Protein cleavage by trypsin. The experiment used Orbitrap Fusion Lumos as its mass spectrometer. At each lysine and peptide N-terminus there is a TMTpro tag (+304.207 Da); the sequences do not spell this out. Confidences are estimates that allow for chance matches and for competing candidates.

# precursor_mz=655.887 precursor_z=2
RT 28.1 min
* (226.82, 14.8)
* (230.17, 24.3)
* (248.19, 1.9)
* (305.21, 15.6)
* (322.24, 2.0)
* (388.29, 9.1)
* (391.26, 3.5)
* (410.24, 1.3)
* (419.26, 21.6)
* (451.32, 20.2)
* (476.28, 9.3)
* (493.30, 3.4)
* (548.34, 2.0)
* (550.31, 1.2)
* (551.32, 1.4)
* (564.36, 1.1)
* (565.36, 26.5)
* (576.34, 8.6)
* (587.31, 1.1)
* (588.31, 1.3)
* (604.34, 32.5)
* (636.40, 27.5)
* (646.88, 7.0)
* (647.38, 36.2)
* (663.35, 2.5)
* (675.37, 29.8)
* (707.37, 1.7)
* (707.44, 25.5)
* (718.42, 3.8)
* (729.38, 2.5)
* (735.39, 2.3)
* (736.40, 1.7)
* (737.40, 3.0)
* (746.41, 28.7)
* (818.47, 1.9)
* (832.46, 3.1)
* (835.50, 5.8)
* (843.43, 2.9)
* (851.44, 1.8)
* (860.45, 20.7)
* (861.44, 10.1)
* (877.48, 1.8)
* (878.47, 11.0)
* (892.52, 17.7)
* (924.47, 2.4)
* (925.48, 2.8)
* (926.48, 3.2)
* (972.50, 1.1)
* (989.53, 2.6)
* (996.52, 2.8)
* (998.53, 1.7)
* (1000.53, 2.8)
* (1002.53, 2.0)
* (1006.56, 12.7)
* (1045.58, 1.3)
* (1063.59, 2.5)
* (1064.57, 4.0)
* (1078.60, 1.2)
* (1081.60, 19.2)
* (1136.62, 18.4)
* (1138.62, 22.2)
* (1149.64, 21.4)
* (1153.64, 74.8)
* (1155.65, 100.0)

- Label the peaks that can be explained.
  451.32 -> y1, 565.36 -> y2, 636.40 -> y3, 707.44 -> y4, 835.50 -> y5, 892.52 -> y6, 419.26 -> b1, 476.28 -> b2, 604.34 -> b3, 675.37 -> b4, 746.41 -> b5, 860.45 -> b6, 548.34 -> y2-NH3, 818.47 -> y5-NH3, 587.31 -> b3-NH3, 729.38 -> b5-NH3, 843.43 -> b6-NH3, 391.26 -> a1, 576.34 -> a3, 718.42 -> a5, 832.46 -> a6, 646.88 -> parent-H2O 2+, 647.38 -> parent-NH3 2+, 305.21 -> intact tag

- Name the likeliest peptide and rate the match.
  - NGQAANK: very strong

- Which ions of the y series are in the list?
  y1, y2, y3, y4, y5 and y6.

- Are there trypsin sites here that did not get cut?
  None were missed.